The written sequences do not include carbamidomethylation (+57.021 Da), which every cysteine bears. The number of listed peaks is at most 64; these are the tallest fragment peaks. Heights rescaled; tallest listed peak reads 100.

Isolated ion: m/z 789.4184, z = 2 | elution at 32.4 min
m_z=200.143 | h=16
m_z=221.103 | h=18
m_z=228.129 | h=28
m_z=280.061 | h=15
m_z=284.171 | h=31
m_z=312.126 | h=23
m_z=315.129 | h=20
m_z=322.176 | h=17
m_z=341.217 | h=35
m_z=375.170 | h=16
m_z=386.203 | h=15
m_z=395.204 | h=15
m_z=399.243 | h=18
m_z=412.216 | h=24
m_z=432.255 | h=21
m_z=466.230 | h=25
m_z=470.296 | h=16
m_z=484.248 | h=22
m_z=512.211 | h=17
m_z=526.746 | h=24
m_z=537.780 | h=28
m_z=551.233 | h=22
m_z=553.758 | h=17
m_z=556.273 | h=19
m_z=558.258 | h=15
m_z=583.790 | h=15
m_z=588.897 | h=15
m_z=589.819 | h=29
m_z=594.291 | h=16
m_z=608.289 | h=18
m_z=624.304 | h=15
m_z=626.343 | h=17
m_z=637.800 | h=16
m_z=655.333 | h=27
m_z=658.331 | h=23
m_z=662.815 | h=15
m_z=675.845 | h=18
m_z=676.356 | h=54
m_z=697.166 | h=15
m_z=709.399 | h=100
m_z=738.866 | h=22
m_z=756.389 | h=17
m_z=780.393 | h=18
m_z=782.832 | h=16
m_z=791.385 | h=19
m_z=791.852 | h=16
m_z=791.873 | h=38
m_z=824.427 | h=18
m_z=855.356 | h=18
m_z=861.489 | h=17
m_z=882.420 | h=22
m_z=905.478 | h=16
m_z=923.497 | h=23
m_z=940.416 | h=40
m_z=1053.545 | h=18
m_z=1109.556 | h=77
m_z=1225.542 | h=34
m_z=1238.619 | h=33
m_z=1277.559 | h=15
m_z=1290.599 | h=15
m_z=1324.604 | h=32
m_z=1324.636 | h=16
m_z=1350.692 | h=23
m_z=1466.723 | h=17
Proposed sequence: NIIQGEVDPTQVHK (prob. 0.99)
Mods: none; Theoretical neutral mass: 1576.8209 Da; Intensity explained: 27%; Bond coverage: 7 of 13; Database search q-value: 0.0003; Residues whose order the peaks leave open: N1-I2, G5-E6, P9-V12, H13-K14
Ions assigned: 200.143 (a2); 284.171 (y2); 315.129 (internal QGE); 341.217 (b3); 655.333 (b6); 675.845 (y12^2); 709.399 (y6); 824.427 (y7); 905.478 (y8-H2O); 923.497 (y8); 1109.556 (y10); 1350.692 (y12)

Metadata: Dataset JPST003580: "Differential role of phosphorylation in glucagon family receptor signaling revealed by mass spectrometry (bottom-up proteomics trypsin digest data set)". The analysed material came from Homo sapiens. Recorded for this sample: strain: FreeStyle 293-F; material: cells; treatment: vehicle (DMSO); time: 10 min. The sample was digested using trypsin.